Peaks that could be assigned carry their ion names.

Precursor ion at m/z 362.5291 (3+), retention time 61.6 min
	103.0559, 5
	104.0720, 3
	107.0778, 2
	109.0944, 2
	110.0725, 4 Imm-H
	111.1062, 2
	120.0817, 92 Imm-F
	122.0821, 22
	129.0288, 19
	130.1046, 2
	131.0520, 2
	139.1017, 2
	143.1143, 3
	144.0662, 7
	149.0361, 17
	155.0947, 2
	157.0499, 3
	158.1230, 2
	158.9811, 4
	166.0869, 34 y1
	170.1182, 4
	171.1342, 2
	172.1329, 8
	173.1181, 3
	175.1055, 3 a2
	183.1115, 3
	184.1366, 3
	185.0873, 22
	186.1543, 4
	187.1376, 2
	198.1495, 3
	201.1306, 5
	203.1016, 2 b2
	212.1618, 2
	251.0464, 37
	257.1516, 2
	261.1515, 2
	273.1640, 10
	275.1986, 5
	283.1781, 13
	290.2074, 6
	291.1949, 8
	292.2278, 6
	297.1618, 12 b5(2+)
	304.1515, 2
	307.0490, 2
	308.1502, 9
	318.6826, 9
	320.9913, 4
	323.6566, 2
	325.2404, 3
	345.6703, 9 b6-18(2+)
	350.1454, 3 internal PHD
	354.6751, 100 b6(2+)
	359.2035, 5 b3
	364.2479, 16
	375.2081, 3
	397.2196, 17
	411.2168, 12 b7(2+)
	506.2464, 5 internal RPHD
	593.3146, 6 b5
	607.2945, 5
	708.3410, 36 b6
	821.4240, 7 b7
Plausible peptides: {"TTRPHDLVF": "99%"}
Mods: none
Molecular formula: C49H76N14O14
Mass error: -1.0 ppm
Observed mass: 1084.565 Da
Residues the ladder does not order: P4-H5

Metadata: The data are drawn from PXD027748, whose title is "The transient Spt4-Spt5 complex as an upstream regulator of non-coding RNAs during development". Sampled organism(s): Paramecium tetraurelia. Conditions of this sample: material: whole-cell extract; time: beginning of sexual cycle (meiosis); medium: WGP medium, then starved; extract: anti-FLAG immunoprecipitate. The peptides come from proteins digested with trypsin. The data come from Q Exactive.